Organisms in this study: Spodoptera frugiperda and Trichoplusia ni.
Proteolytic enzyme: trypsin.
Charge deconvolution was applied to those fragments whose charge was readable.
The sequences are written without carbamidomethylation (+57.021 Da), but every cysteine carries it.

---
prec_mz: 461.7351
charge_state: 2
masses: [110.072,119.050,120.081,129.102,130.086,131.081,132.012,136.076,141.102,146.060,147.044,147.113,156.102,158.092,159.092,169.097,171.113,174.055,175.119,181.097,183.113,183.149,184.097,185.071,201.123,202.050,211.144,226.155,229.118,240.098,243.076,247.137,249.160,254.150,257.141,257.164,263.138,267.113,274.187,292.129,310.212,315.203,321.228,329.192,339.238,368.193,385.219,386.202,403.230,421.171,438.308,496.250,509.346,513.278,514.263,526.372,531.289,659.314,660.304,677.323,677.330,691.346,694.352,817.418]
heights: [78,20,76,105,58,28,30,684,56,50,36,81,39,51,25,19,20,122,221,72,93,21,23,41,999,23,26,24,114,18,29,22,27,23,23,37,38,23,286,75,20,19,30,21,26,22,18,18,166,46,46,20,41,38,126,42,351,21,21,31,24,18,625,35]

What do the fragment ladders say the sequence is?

At charge 2+, a precursor m/z of 461.7351 gives a neutral mass of 921.456 Da.

y ladder as read from the C-terminus, with water plus a proton (19.018) as the base:
y1 175.119: +156.101 = R
y2 274.187: +99.068 = V
y3 403.230: +129.043 = E
y4 531.289: +128.059 = Q
y5 694.352: +163.063 = Y
Intact peptide (MH+) less the final y ion: 228.11 = a gap consistent with D + L/I, or E + V, or M + P

Sequence with mass gaps: [228.11 Da]YQEVR.

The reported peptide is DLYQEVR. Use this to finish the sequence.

Gap 228.11 -> DL (228.111)
Peptide mass: 921.456 Da (calculated).

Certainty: 0.99
Labelled peaks: a_2 (201.123) | imm. Y (136.076) | y_5 (694.352) | y_4 (531.289) | y_2 (274.187) | y_1 (175.119) | y_3 (403.230) | y_4-NH3 (514.263) | b_2 (229.118) | internal YQ (292.129) | y_1-NH3 (158.092) | internal YQE (421.171) | y_4-H2O (513.278) | y_2-NH3 (257.164) | y_5-NH3 (677.323) | y_4-H2O++ (257.141) | y_3-H2O (385.219) | y_3-NH3 (386.202)